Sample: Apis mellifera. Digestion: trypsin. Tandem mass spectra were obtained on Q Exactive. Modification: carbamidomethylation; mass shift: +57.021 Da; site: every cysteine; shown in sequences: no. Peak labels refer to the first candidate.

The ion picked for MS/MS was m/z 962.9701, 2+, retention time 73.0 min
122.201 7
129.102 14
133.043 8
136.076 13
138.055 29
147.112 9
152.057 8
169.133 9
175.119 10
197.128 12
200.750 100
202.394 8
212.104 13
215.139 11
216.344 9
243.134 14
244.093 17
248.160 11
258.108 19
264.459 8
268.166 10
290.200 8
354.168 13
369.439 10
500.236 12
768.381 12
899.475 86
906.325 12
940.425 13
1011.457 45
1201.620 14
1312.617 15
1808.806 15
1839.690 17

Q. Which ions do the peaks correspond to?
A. 147.112 = y(1) +K, 248.160 = y(2) +T, 768.381 = y(6), 940.425 = y(8) +GD, 1011.457 = y(9) +A, 1312.617 = y(12) +STL, 243.134 = b(2) +LE, 500.236 = b(4) +QE, 129.102 = y(1)-H2O, 354.168 = b(3)-NH3, 215.139 = a(2), 244.093 = internal AGD, 136.076 = immonium Y

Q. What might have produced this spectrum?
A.
1. LEQELSTLAGDYEEVTK: very strong

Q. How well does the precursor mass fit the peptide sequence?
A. Calculation gives m/z 962.9729, hence an error of -2.9 ppm.

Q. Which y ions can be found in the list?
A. y1, y2, y6, y8, y9 and y12.